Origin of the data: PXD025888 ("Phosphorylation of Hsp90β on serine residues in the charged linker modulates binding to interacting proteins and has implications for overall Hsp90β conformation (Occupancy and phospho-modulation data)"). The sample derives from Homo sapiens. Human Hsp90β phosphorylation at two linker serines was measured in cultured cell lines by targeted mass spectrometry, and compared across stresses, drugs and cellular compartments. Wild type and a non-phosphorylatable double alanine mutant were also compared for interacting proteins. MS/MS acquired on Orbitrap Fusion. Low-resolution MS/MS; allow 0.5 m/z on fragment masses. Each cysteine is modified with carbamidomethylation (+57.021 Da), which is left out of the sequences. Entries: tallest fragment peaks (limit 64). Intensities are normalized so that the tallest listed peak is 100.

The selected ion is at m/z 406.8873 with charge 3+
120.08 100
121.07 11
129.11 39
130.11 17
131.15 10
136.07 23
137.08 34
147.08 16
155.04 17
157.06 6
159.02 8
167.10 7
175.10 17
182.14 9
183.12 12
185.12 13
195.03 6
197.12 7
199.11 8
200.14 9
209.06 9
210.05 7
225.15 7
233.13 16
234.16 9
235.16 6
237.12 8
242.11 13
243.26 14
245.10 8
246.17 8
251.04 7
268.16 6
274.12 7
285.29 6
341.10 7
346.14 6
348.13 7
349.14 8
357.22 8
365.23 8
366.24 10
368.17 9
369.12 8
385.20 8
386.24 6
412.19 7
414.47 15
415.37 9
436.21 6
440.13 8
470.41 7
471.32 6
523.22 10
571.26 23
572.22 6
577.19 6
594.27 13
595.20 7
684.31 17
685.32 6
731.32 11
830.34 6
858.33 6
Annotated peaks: y1 +K(+8) = 155.04 | y3 +GH = 349.14 | y4 +S = 436.21 | y5 +S = 523.22 | y6 +A = 594.27 | y6³⁺ = 199.11 | y7 +H = 731.32 | y7²⁺ = 366.24 | y8 +V = 830.34 | y1-H2O = 137.08 | y2-H2O = 274.12 | a2 = 233.13 | y3²⁺ or y5³⁺ = 175.10 | imm. F = 120.08 | y6 isotope = 595.20
ID: FLQVHASSGHK(+8) - 99%
Mods: a heavy SILAC label on K11 | Precursor mass error: +0.3 ppm | Protein: Protein pelota homolog (PELO, Q9BRX2) | Observed mass: 1217.640 Da | Residues the ladder does not order: F1-Q3, G9-H10